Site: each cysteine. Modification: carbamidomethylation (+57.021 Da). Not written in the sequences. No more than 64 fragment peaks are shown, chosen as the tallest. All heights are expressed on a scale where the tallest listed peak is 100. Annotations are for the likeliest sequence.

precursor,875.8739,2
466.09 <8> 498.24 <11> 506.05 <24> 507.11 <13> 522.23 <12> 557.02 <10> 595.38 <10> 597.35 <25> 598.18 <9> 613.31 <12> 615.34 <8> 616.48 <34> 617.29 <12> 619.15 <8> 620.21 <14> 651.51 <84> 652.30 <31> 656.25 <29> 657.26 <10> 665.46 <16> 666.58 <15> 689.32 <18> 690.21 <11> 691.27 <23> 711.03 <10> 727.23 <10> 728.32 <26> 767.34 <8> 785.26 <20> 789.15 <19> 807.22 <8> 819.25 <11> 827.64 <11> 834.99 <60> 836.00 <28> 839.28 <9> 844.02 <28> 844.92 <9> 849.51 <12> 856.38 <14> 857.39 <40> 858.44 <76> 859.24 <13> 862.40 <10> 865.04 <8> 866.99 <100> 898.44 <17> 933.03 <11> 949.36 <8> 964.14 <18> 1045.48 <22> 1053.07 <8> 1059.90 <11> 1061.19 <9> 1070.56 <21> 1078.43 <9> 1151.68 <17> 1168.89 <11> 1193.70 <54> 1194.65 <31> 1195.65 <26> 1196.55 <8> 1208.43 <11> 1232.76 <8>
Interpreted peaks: y6 (656.25) | y7 (785.26) | y8 (898.44) | y9 (1045.48) | y10 (1208.43) | b6-NH3 (689.32) | b8-NH3 (949.36) | b9-NH3 (1078.43) | y7-H2O or y13-H2O^2+ (767.34) | p-H2O^2+ (866.99) | y6 iso1 (657.26)
Plausible peptides:
1) QADNNYM[+15.9949]LEGM[+15.9949]AAYK [90%]
Mods: oxidation on M7 and oxidation on M11 | Formula: C73H111N19O27S2 | Calculated monoisotopic mass: 1749.7338 Da | Precursor error: -0.3 ppm | Explained intensity: 20% | Backbone bonds with an ion: 5 of 14 | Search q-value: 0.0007 | Residues the ladder does not order: Q1-N5, G10-K15

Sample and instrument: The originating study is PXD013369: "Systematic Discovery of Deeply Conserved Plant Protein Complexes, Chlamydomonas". Organism of origin: Chlamydomonas reinhardtii. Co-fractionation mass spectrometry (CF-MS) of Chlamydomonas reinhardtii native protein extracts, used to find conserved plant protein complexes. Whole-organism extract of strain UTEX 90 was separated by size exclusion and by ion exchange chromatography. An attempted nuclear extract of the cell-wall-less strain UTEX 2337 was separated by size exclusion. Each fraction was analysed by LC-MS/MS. Sample conditions: run type: fraction series; strain: UTEX 2337 (cell wall-less); material: whole cells; extract: nuclear extract (CelLytic PN kit); method: size exclusion fractionation (BioSep-SEC-s4000), Orbitrap Fusion; fraction: 14. Peptides were generated by digestion with trypsin. Fragment masses are of low resolution, good to about 0.5 m/z.